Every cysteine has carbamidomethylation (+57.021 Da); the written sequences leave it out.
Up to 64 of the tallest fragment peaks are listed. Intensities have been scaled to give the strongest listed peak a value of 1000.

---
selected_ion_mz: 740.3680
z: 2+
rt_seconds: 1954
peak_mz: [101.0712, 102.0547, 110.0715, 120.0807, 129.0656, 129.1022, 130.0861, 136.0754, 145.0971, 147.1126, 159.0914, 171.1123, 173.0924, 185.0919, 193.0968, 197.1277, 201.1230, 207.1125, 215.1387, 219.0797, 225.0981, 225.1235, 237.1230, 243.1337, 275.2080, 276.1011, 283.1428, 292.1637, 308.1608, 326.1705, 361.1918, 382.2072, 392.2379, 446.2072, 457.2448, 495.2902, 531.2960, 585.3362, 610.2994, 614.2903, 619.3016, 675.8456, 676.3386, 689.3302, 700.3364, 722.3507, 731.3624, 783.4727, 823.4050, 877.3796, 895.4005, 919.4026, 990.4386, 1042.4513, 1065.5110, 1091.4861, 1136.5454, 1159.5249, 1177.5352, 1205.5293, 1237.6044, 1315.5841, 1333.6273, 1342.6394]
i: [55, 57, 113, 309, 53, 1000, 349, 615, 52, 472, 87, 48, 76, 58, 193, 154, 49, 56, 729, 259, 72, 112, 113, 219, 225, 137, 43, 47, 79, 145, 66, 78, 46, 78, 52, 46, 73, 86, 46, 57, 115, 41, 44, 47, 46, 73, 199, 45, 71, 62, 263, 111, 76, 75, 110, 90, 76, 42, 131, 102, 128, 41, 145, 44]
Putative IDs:
- ELTATELDFYKK + a sodium ion in place of a proton (+21.982 Da) (site open) (confidence 90%)
Precursor neutral mass: 1478.721 Da
What each peak is: 102.0547 (a1), 120.0807 (immonium F), 129.1022 (y1-H2O), 130.0861 (y1-NH3), 136.0754 (immonium Y), 145.0971 (int TA-CO), 147.1126 (y1), 173.0924 (int TA), 215.1387 (a2), 225.1235 (b2-H2O), 243.1337 (b2), 275.2080 (y2), 292.1637 (int YK), 326.1705 (b3-H2O), 585.3362 (y4), 610.2994 (y10-H2O++), 619.3016 (y10++), 675.8456 (y11++), 722.3507 (y5), 731.3624 (p-H2O++), 877.3796 (b8-H2O), 895.4005 (b8), 1042.4513 (b9), 1065.5110 (y8), 1136.5454 (y9), 1177.5352 (a10), 1205.5293 (b10), 1237.6044 (y10), 1333.6273 (b11)

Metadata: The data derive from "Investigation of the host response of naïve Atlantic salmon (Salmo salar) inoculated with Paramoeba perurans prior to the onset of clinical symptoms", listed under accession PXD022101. The sample was obtained from Salmo salar. Sample conditions: material: blood serum. The proteins had been digested by trypsin. MS instrument: Q Exactive | fragmentation: HCD.